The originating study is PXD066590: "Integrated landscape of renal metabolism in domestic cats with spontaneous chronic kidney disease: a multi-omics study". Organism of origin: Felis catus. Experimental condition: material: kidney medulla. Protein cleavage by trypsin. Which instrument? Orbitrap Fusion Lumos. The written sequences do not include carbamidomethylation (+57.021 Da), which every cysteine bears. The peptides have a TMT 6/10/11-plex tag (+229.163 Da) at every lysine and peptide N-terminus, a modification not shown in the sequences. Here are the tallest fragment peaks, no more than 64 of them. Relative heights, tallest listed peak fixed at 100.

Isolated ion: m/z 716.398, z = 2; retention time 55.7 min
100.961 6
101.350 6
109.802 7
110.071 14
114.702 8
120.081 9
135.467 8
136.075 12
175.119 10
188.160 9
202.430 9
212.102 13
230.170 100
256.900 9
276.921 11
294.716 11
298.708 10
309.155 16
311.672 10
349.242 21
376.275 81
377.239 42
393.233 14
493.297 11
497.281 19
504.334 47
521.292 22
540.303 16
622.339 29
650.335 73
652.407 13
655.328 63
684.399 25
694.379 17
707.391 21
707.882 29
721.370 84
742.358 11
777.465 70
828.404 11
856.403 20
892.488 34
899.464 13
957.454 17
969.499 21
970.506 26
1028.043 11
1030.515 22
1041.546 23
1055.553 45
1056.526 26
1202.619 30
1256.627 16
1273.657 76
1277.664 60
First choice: FYDSNTVK
How sure: very strong, 99%
Runners-up: none found
PTMs: only the fixed ones; Monoisotopic mass: 1430.7811 Da; Intensity explained: 44%
Fragment matches: 120.08 = Imm-F | 136.08 = Imm-Y | 230.17 = tag ion | 349.24 = a1 | 376.28 = y1 | 377.24 = b1 | 540.30 = b2 | 655.33 = b3 | 707.39 = prec-H2O^2 | 707.88 = prec-NH3^2 | 742.36 = b4 | 777.47 = y5 | 828.40 = a5 | 856.40 = b5 | 892.49 = y6 | 957.45 = b6 | 1055.55 = y7 | 1056.53 = b7